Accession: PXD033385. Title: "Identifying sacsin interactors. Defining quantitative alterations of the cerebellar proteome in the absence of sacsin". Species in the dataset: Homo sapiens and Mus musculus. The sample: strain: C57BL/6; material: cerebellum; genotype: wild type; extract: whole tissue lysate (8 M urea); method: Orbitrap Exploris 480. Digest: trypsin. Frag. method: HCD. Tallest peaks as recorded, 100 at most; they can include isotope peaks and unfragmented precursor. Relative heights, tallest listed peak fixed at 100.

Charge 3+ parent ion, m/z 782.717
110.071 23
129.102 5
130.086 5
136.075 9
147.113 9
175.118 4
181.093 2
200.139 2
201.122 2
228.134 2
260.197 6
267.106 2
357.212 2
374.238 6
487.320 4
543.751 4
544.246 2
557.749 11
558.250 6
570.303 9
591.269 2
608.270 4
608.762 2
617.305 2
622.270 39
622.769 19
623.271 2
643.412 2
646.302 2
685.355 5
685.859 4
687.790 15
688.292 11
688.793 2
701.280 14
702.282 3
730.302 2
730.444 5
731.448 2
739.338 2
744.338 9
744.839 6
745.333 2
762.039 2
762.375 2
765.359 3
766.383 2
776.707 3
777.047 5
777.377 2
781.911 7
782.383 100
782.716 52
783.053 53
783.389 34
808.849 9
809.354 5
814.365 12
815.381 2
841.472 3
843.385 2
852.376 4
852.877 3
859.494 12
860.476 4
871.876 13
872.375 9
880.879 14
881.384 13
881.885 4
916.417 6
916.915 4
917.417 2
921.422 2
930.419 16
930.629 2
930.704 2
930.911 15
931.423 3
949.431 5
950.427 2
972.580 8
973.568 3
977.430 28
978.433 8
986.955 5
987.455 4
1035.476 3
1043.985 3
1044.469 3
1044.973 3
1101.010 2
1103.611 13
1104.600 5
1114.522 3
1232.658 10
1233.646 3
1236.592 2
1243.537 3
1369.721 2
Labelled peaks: 110.071 [H immonium], 129.102 [y1-H2O], 130.086 [y1-NH3], 136.075 [Y immonium], 147.113 [y1], 200.139 [IN-CO internal], 228.134 [IN internal], 260.197 [y2], 267.106 [HE internal], 357.212 [y3-NH3], 374.238 [y3], 487.320 [y4], 557.749 [b9++], 558.250 [b9++ 13C], 622.270 [b10++], 622.769 [b10++ 13C], 623.271 [b10++ 13C2], 643.412 [y6], 685.355 [y12++], 685.859 [y12++ 13C], 687.790 [b11++], 688.292 [b11++ 13C], 688.793 [b11++ 13C2], 701.280 [b6], 702.282 [b6 13C], 730.444 [y7], 731.448 [y7 13C], 744.338 [b12++], 744.839 [b12++ 13C], 776.707 [p-H2O+++], 777.047 [p-NH3+++], 777.377 [p-NH3+++ 13C], 782.716 [p+++], 783.053 [p+++ 13C], 783.389 [p+++ 13C2], 808.849 [b13++], 809.354 [b13++ 13C], 814.365 [b7], 841.472 [y8-H2O], 852.376 [b14++], 852.877 [b14++ 13C], 859.494 [y8], 871.876 [b15-H2O++], 872.375 [b15-H2O++ 13C], 880.879 [b15++], 881.384 [b15++ 13C], 881.885 [b15++ 13C2], 921.422 [b16-H2O++], 930.419 [b16++], 949.431 [a8], 950.427 [a8 13C], 972.580 [y9], 977.430 [b8], 978.433 [b8 13C], 986.955 [b17++], 987.455 [b17++ 13C], 1035.476 [b18-NH3++], 1043.985 [b18++], 1103.611 [y10], 1232.658 [y11], 1243.537 [b10], 1369.721 [y12]
Best hit: T(fo)REGNDLYHEMIESGVINLK, probability 0.70 or (fo)-TREGNDLYHEMIESGVINLK, probability 0.10
Observed mass: 2345.129 Da